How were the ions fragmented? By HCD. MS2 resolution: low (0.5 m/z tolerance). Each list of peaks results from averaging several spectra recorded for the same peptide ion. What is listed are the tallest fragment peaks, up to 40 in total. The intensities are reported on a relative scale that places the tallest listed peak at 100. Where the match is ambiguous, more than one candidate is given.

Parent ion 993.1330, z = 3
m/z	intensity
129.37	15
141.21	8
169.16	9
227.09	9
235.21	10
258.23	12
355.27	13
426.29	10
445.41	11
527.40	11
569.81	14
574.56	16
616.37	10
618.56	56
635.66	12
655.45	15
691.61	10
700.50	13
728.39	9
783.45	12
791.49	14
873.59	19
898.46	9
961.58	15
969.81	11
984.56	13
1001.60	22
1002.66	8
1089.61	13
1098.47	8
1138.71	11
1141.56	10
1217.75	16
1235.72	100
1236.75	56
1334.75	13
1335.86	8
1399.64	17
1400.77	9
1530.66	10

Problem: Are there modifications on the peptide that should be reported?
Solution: No, none to report.

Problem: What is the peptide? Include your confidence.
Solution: APEQTQQDQDEEMLVPHQDAIEGLQK
Estimated confidence: firm, 98%

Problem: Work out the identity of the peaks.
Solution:
141.21 → a2
169.16 → b2
258.23 → y2-NH3
426.29 → b4
445.41 → y4
527.40 → b5
574.56 → y5
618.56 → y11²⁺
655.45 → b6
700.50 → b12²⁺
783.45 → b7
873.59 → y8
898.46 → b8
969.81 → y25³⁺
984.56 → y9-NH3
1001.60 → y9
1002.66 → y9 M+1
1098.47 → y19²⁺
1138.71 → y10
1141.56 → b10
1235.72 → y11
1236.75 → y11 M+1
1334.75 → y12
1335.86 → y12 M+1
1399.64 → b12
1400.77 → b12 M+1
1530.66 → b13

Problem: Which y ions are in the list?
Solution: y4, y5, y8, y9, y10, y11, y12, y19 and y25.